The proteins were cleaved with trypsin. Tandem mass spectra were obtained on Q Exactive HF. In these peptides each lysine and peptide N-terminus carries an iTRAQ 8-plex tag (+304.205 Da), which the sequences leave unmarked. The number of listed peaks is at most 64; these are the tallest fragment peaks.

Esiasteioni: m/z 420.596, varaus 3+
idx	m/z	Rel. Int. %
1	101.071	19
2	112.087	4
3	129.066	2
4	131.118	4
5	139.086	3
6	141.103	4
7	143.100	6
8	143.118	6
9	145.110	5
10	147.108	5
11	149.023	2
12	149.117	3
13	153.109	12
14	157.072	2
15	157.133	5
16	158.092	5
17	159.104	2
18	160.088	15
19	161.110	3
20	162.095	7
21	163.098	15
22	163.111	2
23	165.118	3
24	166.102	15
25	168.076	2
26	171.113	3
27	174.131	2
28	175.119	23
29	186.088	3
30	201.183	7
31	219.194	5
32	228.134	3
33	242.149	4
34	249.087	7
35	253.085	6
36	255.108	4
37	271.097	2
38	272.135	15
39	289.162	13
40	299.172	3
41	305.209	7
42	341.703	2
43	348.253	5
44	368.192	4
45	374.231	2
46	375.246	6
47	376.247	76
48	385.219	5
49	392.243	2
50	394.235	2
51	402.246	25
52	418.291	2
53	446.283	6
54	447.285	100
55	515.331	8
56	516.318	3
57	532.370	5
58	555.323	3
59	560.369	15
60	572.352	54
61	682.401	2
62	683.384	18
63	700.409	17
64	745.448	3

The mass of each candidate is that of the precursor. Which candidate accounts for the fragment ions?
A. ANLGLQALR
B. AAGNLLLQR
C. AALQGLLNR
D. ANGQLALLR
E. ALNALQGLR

Candidate C.

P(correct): 99%
Ions assigned:
175.119 → y1
289.162 → y2
402.246 → y3
515.331 → y4
572.352 → y5
700.409 → y6
376.247 → b1
447.285 → b2
560.369 → b3
745.448 → b5
158.092 → y1-NH3
272.135 → y2-NH3
385.219 → y3-NH3
555.323 → y5-NH3
683.384 → y6-NH3
348.253 → a1
532.370 → a3
143.118 → internal-GL-CO
171.113 → internal-GL
186.088 → internal-QG
228.134 → internal-LN
242.149 → internal-LQ
299.172 → internal-LQG
101.071 → imm. Q
112.087 → imm. R-NH3